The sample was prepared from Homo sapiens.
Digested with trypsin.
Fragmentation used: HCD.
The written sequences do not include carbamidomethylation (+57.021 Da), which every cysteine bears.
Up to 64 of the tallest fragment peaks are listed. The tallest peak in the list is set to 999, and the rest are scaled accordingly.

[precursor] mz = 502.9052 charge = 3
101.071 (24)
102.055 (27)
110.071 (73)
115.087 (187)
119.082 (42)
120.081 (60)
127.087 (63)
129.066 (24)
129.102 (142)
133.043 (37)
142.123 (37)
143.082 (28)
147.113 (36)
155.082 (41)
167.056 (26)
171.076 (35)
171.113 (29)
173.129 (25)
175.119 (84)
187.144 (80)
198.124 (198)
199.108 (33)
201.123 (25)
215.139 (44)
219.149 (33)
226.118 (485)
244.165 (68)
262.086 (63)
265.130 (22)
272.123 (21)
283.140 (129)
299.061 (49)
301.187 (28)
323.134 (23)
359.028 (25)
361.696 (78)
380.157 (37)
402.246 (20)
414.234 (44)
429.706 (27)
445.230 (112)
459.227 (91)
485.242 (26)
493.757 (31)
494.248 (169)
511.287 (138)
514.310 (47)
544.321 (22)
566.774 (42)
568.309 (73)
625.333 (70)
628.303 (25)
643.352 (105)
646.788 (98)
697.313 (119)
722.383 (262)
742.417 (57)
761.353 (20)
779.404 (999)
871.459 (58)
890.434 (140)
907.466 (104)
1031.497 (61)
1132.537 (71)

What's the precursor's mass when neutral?
It comes to 1505.694 Da, via (m/z − 1.00728) × 3.

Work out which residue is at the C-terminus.
Lysine, written K.

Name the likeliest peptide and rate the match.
{"ITCTCEVENRPK": "very high"}

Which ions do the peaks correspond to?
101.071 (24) none
102.055 (27) immonium E
110.071 (73) none
115.087 (187) none
119.082 (42) none
120.081 (60) none
127.087 (63) none
129.066 (24) none
129.102 (142) y1-18
133.043 (37) immonium C(cam)
142.123 (37) none
143.082 (28) none
147.113 (36) y1
155.082 (41) none
167.056 (26) none
171.076 (35) none
171.113 (29) none
173.129 (25) none
175.119 (84) none
187.144 (80) a2
198.124 (198) none
199.108 (33) none
201.123 (25) none
215.139 (44) b2
219.149 (33) none
226.118 (485) none
244.165 (68) y2
262.086 (63) none
265.130 (22) none
272.123 (21) none
283.140 (129) none
299.061 (49) none
301.187 (28) none
323.134 (23) none
359.028 (25) none
361.696 (78) none
380.157 (37) none
402.246 (20) none
414.234 (44) none
429.706 (27) none
445.230 (112) none
459.227 (91) none
485.242 (26) none
493.757 (31) none
494.248 (169) none
511.287 (138) none
514.310 (47) y4
544.321 (22) none
566.774 (42) y9^2
568.309 (73) none
625.333 (70) none
628.303 (25) none
643.352 (105) y5
646.788 (98) y10^2
697.313 (119) y11^2
722.383 (262) none
742.417 (57) y6
761.353 (20) none
779.404 (999) none
871.459 (58) y7
890.434 (140) none
907.466 (104) none
1031.497 (61) y8
1132.537 (71) y9

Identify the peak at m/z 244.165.
Identity of m/z 244.165: y2 - the last 2 residues (PK), charge 1+.

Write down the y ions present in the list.
y1, y2, y4, y5, y6, y7, y8, y9, y10 and y11.